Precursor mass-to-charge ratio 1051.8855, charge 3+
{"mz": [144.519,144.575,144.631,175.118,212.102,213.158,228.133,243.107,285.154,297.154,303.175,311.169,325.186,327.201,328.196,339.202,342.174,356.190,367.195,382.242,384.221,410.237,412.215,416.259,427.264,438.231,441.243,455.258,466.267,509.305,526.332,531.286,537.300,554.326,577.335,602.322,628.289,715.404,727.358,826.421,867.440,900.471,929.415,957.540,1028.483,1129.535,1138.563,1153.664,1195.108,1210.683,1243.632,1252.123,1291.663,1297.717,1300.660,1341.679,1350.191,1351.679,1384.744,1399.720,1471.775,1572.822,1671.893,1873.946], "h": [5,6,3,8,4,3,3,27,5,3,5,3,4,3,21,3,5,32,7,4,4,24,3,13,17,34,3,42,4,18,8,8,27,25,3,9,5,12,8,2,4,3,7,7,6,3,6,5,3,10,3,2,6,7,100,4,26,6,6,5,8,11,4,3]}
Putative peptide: AGNLVVPNLSSEVSDVTSSSGPVK(gg)LADLQR (prob. 99%)
Mods: a diglycine remnant of ubiquitin on K24
Precursor error: +1.1 ppm
Intensity explained: 84%
Bonds covered: 22 of 29
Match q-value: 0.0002
Neutral mass: 3152.635 Da
Ions assigned:
175.118 → y1+
212.102 → int(PN)
213.158 → int(LV)
228.133 → int(NL)
243.107 → b3+
285.154 → int(GNL)
303.175 → y2+
311.169 → int(VPN)
325.186 → int(PNL)
327.201 → int(NLV)
328.196 → a4+
356.190 → b4+
384.221 → int(GNLV)
410.237 → int(VVPN)
412.215 → int(PNLS)
416.259 → y3+
427.264 → a5+
438.231 → b5-NH3+
455.258 → b5+
526.332 → a6+
531.286 → y4+
537.300 → b6-NH3+
554.326 → b6+
577.335 → y9++
602.322 → y5+
628.289 → int(PNLSSE)
715.404 → y6+
957.540 → y7+
1138.563 → y21++
1153.664 → y9+
1195.108 → y22++
1210.683 → y10+
1252.123 → y23++
1297.717 → y11+
1300.660 → y24++
1341.679 → y25-NH3++
1350.191 → y25++
1384.744 → y12+
1399.720 → y26++
1471.775 → y13+
1572.822 → y14+
1671.893 → y15+
1873.946 → y17+

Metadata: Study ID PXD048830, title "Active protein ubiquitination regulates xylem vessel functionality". Sample organism: Arabidopsis thaliana. Arabidopsis seedlings carrying inducible VND7-VP16-GR, vector control, and seiv6 or seiv9 suppressor mutants were treated with dexamethasone or DMSO for 6 h. Ubiquitinated peptides were enriched and profiled to see how VND7 induction changes ubiquitination and how seiv mutations disturb it. Urea lysis, filter-aided trypsin digestion, K-ε-GG immunoaffinity enrichment of ubiquitinated peptides, label-free; EASY-nLC 1200 C18 115 min gradient, Q Exactive Plus, data-dependent TOP15. Sample details: material: seedling; treatment: dexamethasone (DEX); dose: 10 uM; time: 6 h; medium: Murashige and Skoog medium; extract: ubiquitin remnant (K-ε-GG) peptide immunoprecipitation. Digestion protease: trypsin. Instrument = Q Exactive Plus; fragmentation = HCD.